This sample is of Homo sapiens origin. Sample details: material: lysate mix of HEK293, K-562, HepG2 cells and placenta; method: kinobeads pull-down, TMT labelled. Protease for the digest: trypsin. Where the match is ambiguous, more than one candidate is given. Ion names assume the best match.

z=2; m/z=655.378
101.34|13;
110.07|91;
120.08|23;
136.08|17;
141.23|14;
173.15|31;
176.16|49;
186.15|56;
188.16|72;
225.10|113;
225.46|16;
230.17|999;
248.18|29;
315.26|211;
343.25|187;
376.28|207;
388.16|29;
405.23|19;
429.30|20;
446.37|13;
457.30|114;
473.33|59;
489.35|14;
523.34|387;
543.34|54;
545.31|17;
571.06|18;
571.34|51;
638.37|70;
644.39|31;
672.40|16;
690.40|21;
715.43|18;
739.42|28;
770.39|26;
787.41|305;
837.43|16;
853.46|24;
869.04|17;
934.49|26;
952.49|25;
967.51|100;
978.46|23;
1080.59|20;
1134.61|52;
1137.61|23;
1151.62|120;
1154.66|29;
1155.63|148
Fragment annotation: imm. F at 120.08; tag ion at 230.17; a(1) at 315.26; b(1) at 343.25; y(1) at 376.28; a(2) at 429.30; b(2) at 457.30; y(2) at 523.34; a(3) at 543.34; b(3) at 571.34; y(3) at 638.37; y(4) at 739.42; b(5)-NH3 at 770.39; b(5) at 787.41; y(5) at 853.46; y(6) at 967.51
Peptide call: [+229.1629]-INNTDFK[+229.1629]
Probability correct: 99%
Alternatives: none close
PTMs: a TMT 6/10/11-plex tag on the N-terminus and a TMT 6/10/11-plex tag on K7
Molecular formula: C53[13C]8H98N12[15N]2O17
Monoisotopic mass: 1308.7443 Da
Share of listed intensity explained: 69%
Protein match: Casein kinase II subunit alpha' (CSNK2A2, P19784)
Location: 117-123
Order taken from the database: none